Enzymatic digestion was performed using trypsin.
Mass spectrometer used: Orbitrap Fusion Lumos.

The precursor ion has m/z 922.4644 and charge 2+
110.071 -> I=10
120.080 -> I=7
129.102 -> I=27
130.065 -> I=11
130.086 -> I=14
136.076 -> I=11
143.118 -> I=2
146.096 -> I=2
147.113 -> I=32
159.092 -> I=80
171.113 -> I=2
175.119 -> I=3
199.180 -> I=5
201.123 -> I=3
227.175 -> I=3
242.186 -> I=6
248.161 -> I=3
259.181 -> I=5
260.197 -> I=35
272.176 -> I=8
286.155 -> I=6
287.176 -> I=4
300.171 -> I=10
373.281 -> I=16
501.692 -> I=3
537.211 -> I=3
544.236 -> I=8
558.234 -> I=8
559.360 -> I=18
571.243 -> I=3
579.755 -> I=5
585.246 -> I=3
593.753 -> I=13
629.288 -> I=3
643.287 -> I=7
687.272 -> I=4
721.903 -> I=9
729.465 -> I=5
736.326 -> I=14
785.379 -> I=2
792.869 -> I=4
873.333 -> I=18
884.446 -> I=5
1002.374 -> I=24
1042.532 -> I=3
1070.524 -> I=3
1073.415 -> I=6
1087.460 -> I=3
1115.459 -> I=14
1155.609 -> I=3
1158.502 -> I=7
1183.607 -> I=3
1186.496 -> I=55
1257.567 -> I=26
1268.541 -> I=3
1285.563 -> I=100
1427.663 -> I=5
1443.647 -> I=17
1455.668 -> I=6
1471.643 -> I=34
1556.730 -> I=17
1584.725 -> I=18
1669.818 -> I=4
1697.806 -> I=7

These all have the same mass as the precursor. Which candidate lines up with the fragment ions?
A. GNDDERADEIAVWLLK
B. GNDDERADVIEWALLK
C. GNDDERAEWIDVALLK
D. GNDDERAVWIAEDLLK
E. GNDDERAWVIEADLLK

Pick A, GNDDERADEIAVWLLK. Matched b and y ions stand at 21 for A, 11 for B, 14 for C, 10 for D and 12 for E.

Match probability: 99%
Matched peaks: 129.102 y1-H2O, 130.086 y1-NH3, 143.118 int(AV-CO), 147.113 y1, 159.092 imm. W, 171.113 int(AV), 199.180 int(LL-CO), 227.175 int(LL), 242.186 y2-H2O, 260.197 y2, 272.176 int(WL-CO), 286.155 int(VW), 300.171 int(WL), 373.281 y3, 501.692 b9^2, 558.234 b10^2, 559.360 y4, 593.753 b11^2, 643.287 b12^2, 687.272 b6, 721.903 y12^2, 729.465 y6, 736.326 b13^2, 792.869 b14^2, 873.333 b8, 1002.374 b9, 1087.460 a10, 1115.459 b10, 1158.502 a11, 1186.496 b11, 1257.567 a12, 1268.541 b12-NH3, 1285.563 b12, 1443.647 a13, 1471.643 b13, 1556.730 a14, 1584.725 b14, 1669.818 a15, 1697.806 b15